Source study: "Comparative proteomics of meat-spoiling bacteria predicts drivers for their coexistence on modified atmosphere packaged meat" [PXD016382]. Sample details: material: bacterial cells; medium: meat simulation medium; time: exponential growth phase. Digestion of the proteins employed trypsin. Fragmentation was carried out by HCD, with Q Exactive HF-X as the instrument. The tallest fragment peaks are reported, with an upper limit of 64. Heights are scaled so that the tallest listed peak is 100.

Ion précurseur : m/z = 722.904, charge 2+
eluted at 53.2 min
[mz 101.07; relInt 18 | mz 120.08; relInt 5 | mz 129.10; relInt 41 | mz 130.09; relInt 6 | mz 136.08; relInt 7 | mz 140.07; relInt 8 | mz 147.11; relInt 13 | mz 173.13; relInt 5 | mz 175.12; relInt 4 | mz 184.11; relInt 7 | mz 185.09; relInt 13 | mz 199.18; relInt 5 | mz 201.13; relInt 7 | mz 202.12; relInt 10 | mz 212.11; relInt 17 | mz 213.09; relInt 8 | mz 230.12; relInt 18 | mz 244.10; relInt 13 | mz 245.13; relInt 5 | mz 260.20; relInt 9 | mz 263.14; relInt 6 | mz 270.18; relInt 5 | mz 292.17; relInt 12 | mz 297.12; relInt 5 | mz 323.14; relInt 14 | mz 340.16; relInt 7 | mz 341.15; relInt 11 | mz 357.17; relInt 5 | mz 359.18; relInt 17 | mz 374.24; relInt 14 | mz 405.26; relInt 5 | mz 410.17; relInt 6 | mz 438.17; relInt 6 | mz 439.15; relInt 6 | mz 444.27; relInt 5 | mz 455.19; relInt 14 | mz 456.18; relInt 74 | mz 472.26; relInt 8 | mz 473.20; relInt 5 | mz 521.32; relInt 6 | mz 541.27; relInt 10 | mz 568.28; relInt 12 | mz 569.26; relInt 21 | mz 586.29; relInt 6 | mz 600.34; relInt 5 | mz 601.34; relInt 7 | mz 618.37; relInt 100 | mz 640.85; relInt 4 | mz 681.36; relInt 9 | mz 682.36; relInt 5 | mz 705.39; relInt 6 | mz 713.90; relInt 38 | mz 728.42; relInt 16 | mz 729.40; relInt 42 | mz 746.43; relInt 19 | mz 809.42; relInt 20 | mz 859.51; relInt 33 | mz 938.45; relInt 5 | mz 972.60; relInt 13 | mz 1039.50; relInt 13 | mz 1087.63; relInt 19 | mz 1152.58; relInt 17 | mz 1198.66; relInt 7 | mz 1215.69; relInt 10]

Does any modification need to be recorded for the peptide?
No, nothing to report.

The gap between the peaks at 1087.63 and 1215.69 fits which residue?
The match is glutamine (Q): gap 128.06, residue mass 128.06.

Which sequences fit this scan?
- QTQDLIQPFNLK - 0.99

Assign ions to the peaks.
147.11 y1 +K, 260.20 y2 +L, 374.24 y3 +N, 521.32 y4 +F, 618.37 y5 +P, 746.43 y6 +Q, 859.51 y7 +I, 972.60 y8 +L, 1087.63 y9 +D, 1215.69 y10 +Q, 230.12 b2 +QT, 473.20 b4 +QD, 586.29 b5 +L, 129.10 y1-H2O, 130.09 y1-NH3, 601.34 y5-NH3, 729.40 y6-NH3, 1198.66 y10-NH3, 212.11 b2-H2O, 213.09 b2-NH3, 340.16 b3-H2O, 341.15 b3-NH3, 455.19 b4-H2O, 456.18 b4-NH3, 568.28 b5-H2O, 569.26 b5-NH3, 681.36 b6-H2O, 809.42 b7-H2O, 101.07 a1, 202.12 a2, 713.90 prec-H2O++, 244.10 internal-QD, 245.13 internal-PF, 359.18 internal-PFN, 472.26 internal-PFNL, 120.08 Imm-F

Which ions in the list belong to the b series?
b2, b4 and b5.

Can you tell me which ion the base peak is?
The ion y5 gives the peak at m/z 618.37; it corresponds to the last 5 residues (PFNLK), charge 1+.

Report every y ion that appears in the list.
y1, y2, y3, y4, y5, y6, y7, y8, y9 and y10.

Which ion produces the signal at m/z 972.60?
Peak m/z 972.60 -> y8: the last 8 residues (LIQPFNLK), charge 1+.